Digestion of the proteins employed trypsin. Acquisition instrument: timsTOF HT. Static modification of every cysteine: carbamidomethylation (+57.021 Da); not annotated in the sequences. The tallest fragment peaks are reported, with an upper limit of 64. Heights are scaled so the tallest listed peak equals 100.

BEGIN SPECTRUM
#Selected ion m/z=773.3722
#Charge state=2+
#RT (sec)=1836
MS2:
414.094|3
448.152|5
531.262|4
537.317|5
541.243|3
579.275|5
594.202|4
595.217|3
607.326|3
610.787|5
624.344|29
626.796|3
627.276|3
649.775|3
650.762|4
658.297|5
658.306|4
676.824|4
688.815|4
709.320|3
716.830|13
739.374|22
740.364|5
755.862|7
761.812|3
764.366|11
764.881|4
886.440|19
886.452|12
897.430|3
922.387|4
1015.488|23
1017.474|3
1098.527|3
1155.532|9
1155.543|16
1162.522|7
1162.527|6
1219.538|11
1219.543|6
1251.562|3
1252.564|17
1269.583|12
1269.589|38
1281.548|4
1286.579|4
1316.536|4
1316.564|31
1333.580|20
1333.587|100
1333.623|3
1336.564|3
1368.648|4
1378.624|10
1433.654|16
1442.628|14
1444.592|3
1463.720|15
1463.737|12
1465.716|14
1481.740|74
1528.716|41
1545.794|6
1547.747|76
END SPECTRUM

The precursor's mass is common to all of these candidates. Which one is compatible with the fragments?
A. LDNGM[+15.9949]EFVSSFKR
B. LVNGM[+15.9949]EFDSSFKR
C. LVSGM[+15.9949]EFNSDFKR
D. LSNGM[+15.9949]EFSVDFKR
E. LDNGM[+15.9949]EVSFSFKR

Candidate B, LVNGM[+15.9949]EFDSSFKR.

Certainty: 99%
Peaks accounted for: {"537.32": "y4", "624.34": "y5", "739.37": "y6", "886.44": "y7", "1015.49": "y8", "1162.52": "y9", "1219.54": "y10", "1333.59": "y11", "716.83": "y12(2+)", "531.26": "b5", "922.39": "b8", "607.33": "y5-17", "1098.53": "y9-64", "1155.54": "y10-64", "1269.59": "y11-64", "1316.56": "y11-17", "658.30": "y11-18(2+)", "1368.65": "y12-64", "764.37": "parent-18(2+)", "448.15": "int(NGM[+15.9949]E)"}